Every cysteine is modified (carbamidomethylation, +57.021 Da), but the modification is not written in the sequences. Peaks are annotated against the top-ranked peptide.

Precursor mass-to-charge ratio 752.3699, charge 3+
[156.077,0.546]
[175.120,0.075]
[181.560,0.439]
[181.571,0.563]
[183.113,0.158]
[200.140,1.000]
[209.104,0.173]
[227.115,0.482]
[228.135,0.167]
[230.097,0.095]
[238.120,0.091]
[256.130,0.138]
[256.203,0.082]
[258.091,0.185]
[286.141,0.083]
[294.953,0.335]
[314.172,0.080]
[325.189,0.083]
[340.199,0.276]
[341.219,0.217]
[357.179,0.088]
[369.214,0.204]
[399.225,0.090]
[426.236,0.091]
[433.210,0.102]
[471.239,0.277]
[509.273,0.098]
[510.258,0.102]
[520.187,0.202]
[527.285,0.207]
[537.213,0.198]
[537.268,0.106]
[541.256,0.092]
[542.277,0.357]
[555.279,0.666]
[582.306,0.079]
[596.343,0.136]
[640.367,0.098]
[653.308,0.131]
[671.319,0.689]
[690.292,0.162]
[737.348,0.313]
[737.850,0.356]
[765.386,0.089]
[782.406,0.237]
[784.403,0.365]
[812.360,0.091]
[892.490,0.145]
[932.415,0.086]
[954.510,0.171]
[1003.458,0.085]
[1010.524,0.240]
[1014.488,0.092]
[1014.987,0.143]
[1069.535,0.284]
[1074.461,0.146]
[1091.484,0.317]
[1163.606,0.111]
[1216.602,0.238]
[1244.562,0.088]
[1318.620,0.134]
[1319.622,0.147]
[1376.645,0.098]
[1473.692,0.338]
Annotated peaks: 156.077 y1, 200.140 a2, 209.104 y2-H2O, 227.115 y2, 228.135 b2, 230.097 internal PC-CO, 238.120 internal PTG-H2O, 256.130 internal PTG, 258.091 internal PC, 286.141 internal DK[+42.0106], 314.172 internal LEA, 325.189 b3, 340.199 y3, 357.179 internal GLGE, 369.214 internal LPTG, 399.225 internal DK[+42.0106]L, 426.236 b4, 433.210 internal FDK[+42.0106], 471.239 y4, 520.187 internal PCFD, 542.277 y5, 555.279 internal PTGLGE, 596.343 b6, 653.308 y6-H2O, 671.319 y6, 690.292 internal PCFDK[+42.0106], 737.348 y12++, 737.850 y12++ M+1, 765.386 b8-NH3, 782.406 b8, 784.403 y7, 954.510 y8, 1014.488 y18++, 1014.987 b18++, 1069.535 y9, 1216.602 y10, 1376.645 y11, 1473.692 y12
Rank 1: NLPTGLGEPCFDK[+42.0106]LEAMLAH, 0.99
Modified residues: acetylation on K13 | Molecular formula: C99H155N25O31S2 | Calculated monoisotopic mass: 2254.0762 Da | Bonds covered: 16 of 19 | Neutral mass: 2254.088 Da | Peptide ends: one end was not made by the enzyme | Order not shown by the fragments: N1-L2, G5-L6, G7-E8

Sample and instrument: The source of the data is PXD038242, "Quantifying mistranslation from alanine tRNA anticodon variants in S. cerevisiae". Taxon: Saccharomyces cerevisiae. Conditions of this sample: material: cells; medium: medium lacking leucine and uracil. The peptides come from proteins digested with trypsin. Mass spectrometer Orbitrap Eclipse, fragmentation HCD.